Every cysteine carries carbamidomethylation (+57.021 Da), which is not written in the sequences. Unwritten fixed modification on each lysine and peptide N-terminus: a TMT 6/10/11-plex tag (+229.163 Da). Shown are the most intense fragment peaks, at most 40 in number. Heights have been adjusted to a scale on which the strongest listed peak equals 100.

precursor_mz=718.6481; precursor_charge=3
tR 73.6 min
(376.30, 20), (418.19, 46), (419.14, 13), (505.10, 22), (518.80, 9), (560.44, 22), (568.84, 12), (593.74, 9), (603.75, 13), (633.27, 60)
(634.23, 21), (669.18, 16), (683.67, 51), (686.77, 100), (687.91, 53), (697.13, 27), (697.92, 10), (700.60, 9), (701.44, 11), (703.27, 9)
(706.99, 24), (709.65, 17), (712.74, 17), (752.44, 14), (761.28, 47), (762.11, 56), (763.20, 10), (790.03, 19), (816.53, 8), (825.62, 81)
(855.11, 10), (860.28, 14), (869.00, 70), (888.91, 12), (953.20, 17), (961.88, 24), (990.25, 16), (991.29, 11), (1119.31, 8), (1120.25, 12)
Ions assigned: 418.19 (y4), 505.10 (y5 +S), 633.27 (y7 +GA), 762.11 (y8 +E), 1119.31 (b8), 603.75 (b9 2+ +S), 697.13 (b10 2+ +W), 761.28 (b11 2+ +E), 790.03 (b12 2+ +G), 825.62 (b13 2+ +A), 869.00 (b14 2+ +S), 961.88 (b16 2+ +GE), 752.44 (b11-H2O 2+), 990.25 (b7 or b17 2+), 712.74 (p-H2O 3+), 419.14 (y4 13C), 634.23 (y7 13C), 763.20 (y8 13C)
Sequence: NSNSDGWESWEGASGEGR, 0.90
Precursor error: -1.1 ppm; Matched intensity: 55%; Bond coverage: 8 of 17; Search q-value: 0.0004; Protein match: ADP-ribosylation factor GTPase-activating protein 1 (Arfgap1, Q9EPJ9); Organism: Mus musculus

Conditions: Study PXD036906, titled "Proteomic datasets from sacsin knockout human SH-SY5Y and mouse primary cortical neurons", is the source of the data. The sample originates from Mus musculus. The peptides result from digestion with trypsin. Fragmentation used: CID. Low-resolution MS/MS; allow 0.5 m/z on fragment masses.